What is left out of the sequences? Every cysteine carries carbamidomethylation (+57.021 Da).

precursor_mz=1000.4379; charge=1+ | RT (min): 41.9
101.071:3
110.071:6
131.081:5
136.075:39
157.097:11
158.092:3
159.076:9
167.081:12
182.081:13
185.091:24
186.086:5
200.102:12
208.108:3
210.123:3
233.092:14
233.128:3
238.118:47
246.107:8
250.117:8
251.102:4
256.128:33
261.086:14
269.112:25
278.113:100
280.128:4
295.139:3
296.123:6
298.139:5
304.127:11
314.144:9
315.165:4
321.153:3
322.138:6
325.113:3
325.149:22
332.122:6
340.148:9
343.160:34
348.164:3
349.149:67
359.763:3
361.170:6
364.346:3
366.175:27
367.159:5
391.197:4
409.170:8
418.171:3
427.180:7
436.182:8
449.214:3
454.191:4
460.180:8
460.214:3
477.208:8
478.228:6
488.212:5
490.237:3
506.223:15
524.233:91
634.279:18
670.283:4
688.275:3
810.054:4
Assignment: YNAQPSASY - confident
Mods: none; Calculated monoisotopic mass: 999.4298 Da; Precursor error: +0.8 ppm; Share of listed intensity explained: 76%; Cleavages seen: 7 of 8; Observed mass: 999.431 Da
Fragment assignments: b2 (278.113); y5 (524.233); b3 (349.149); internal PSA-18 (238.118); imm(Y) (136.075); internal PSAS (343.160); internal PSA (256.128); y2 (269.112); internal PS (185.091); y6-18 (634.279); y5-18 (506.223); y1 (182.081); internal AQ (200.102); internal PS-18 (167.081); internal PS-28 (157.097); internal NAQ (314.144); internal SA (159.076); y3 (340.148); a2 (250.117); y4-18 (409.170); internal SAS (246.107); b4 (477.208); b4-17 (460.180); y4 (427.180); y3-18 (322.138); internal NA (186.086); internal SA-28 (131.081); y2-18 (251.102); imm(Q) (101.071); internal NA-28 (158.092); a3 (321.153); a4 (449.214)

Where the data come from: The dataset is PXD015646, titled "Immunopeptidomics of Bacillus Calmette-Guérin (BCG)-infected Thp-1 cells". Sample details: organism: Homo sapiens infected with Mycobacterium bovis BCG; strain: THP-1; material: macrophage-like cells (PMA-differentiated); treatment: infection with BCG-GFP; extract: HLA class I-bound peptides (W6/32 immunoprecipitation); fraction: pooled odd HPLC fractions. Enzyme field: none; sample not digested. Source instrument: Orbitrap Fusion Lumos.